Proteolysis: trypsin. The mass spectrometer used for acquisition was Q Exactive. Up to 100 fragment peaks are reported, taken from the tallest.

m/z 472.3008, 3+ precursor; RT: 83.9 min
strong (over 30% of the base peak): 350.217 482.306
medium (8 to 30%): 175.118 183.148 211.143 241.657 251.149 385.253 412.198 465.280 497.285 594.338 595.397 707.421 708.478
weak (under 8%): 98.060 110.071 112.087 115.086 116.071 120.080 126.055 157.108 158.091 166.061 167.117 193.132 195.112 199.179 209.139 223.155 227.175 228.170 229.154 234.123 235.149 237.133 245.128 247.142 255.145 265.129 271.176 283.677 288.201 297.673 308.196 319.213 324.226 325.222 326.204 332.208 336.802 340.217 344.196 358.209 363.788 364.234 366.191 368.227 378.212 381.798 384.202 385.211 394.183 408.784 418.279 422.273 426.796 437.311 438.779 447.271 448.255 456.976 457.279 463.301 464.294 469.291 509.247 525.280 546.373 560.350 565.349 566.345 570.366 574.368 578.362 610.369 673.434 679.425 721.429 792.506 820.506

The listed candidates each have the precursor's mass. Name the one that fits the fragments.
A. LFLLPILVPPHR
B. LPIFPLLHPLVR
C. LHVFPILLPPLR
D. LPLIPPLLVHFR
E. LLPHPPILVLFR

LHVFPILLPPLR (C). Matches among the b and y ions: 1 for A, 3 for B, 14 for C, 4 for D and 3 for E.

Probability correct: 99%
Peak assignments:
H immonium: 110.071
R-NH3 immonium: 112.087
F immonium: 120.080
y1-H2O: 157.108
y1-NH3: 158.091
int(PP-CO): 167.117
y1: 175.118
int(PI-CO): 183.148
y3(2+): 193.132
int(PP): 195.112
int(IL-CO): 199.179
int(HV-CO): 209.139
int(PI): 211.143
a2: 223.155
int(IL): 227.175
int(HV): 237.133
y4(2+): 241.657
int(FP): 245.128
int(VF): 247.142
b2: 251.149
y2-NH3: 271.176
y2: 288.201
b5(2+): 297.673
int(LPP): 308.196
int(PIL): 324.226
b3-H2O: 332.208
int(VFP): 344.196
b3: 350.217
int(FPI): 358.209
y3-NH3: 368.227
int(HVF): 384.202
y3: 385.253
int(PILL): 437.311
int(VFPI): 457.279
y4-H2O: 464.294
y4-NH3: 465.280
a4: 469.291
y4: 482.306
b4: 497.285
a5: 566.345
y10-NH3(2+): 574.368
y5-NH3: 578.362
b5: 594.338
a6: 679.425
b6: 707.421
y6: 708.478
a7: 792.506
b7: 820.506